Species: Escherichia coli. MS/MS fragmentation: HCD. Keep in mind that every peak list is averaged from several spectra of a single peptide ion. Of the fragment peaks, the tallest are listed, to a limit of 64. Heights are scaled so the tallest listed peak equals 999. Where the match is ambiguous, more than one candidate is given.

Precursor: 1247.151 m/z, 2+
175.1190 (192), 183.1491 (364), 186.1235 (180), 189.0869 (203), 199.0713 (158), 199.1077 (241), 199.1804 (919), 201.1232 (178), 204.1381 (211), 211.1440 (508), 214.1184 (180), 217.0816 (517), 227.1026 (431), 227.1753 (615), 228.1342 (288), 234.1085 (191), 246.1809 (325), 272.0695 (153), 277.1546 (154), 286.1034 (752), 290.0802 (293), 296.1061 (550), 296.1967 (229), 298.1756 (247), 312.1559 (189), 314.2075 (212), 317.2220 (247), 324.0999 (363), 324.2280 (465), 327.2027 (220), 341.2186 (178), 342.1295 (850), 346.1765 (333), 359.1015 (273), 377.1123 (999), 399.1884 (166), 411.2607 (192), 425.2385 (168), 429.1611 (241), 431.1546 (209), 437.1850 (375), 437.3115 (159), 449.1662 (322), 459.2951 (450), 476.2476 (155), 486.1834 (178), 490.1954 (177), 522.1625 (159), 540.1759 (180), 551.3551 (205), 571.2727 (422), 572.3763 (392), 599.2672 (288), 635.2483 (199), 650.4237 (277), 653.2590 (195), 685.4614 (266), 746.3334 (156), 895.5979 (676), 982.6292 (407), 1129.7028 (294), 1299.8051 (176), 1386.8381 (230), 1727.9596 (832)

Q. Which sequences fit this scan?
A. LISEC(cam)YPEDSGLFSPLLLNVVK - secure

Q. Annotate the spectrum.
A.
- a2, 199.1804
- b2, 227.1753
- y2, 246.1809
- b3-H2O, 296.1967
- int. SPL, 298.1756
- b3, 314.2075
- int. PLL, 324.2280
- int. LNV, 327.2027
- int. LLN, 341.2186
- int. PED, 342.1295
- int. SEC(cam)-H2O, 359.1015
- int. SEC(cam), 377.1123
- int. SPLL, 411.2607
- b4-H2O, 425.2385
- int. PEDS, 429.1611
- int. PLLL, 437.3115
- y4, 459.2951
- int. PEDSG, 486.1834
- int. ISEC(cam), 490.1954
- int. SEC(cam)Y, 540.1759
- int. PLLLN, 551.3551
- y5, 572.3763
- int. PEDSGL, 599.2672
- int. PLLLNV, 650.4237
- y6, 685.4614
- y8, 895.5979
- y9, 982.6292
- y10, 1129.7028
- y12, 1299.8051
- y13, 1386.8381
- y16, 1727.9596

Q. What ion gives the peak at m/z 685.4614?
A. The m/z 685.4614 peak is y6, meaning the last 6 residues (LLNVVK), charge 1+.

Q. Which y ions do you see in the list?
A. y2, y4, y5, y6, y8, y9, y10, y12, y13 and y16.